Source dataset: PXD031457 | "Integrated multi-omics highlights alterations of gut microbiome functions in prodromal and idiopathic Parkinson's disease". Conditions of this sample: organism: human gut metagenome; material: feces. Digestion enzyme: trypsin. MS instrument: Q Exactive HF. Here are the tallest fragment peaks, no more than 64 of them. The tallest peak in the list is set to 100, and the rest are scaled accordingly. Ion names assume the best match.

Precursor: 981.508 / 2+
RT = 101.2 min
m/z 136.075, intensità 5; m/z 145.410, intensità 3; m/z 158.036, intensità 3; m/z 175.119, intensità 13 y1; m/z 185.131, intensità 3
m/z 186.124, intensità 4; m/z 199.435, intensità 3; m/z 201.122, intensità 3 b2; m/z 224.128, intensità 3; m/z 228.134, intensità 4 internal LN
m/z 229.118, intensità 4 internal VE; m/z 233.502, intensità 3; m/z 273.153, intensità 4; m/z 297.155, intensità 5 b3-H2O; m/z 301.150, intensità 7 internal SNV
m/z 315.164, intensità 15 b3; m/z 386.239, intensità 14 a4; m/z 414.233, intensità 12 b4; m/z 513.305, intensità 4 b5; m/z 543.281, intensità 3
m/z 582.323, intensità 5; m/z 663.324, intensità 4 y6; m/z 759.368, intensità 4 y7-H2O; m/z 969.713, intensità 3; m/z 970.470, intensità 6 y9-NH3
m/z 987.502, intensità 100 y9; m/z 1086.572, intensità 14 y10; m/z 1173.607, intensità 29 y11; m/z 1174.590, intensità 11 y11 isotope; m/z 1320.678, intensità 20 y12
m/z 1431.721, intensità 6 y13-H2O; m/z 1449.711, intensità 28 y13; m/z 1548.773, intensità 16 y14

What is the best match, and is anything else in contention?
1) LSNVVEFSVPLNGC(cam)GTIR, almost certain